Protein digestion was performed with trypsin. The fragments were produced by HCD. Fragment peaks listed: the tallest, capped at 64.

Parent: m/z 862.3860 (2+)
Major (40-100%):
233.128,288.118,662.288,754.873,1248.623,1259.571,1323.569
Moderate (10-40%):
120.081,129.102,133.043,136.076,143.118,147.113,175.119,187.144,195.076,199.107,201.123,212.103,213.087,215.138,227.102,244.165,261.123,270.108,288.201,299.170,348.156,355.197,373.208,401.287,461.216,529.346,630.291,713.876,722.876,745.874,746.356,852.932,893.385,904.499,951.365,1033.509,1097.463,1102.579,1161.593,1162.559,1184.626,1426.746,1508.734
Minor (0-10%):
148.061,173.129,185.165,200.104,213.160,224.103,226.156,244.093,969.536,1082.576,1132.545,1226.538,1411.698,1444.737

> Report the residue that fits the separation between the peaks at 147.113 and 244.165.
The difference is 97.052, which corresponds to proline (P), residue mass 97.053.

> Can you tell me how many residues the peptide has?
16 residues long.

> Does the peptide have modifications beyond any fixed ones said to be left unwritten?
The answer is yes: oxidation on M9 and carbamidomethylation on C13.

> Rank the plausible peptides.
ETGIPEGFM[Oxidation]GLDC[Carbamidomethyl]GPK 99%

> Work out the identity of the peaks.
147.113 y1
244.165 y2
461.216 y4
746.356 y7
893.385 y8
1323.569 y12
662.288 y12(2+)
288.118 b3
129.102 y1-H2O
226.156 y2-H2O
1259.571 y12-CH4SO
630.291 y12-CH4SO(2+)
213.087 b2-H2O
270.108 b3-H2O
120.081 Imm-F
133.043 Imm-C(cam)

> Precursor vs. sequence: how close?
The calculated m/z equals 862.3869; accordingly, the error equals -1.1 ppm.

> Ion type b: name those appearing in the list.
b3.

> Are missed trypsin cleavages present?
Zero.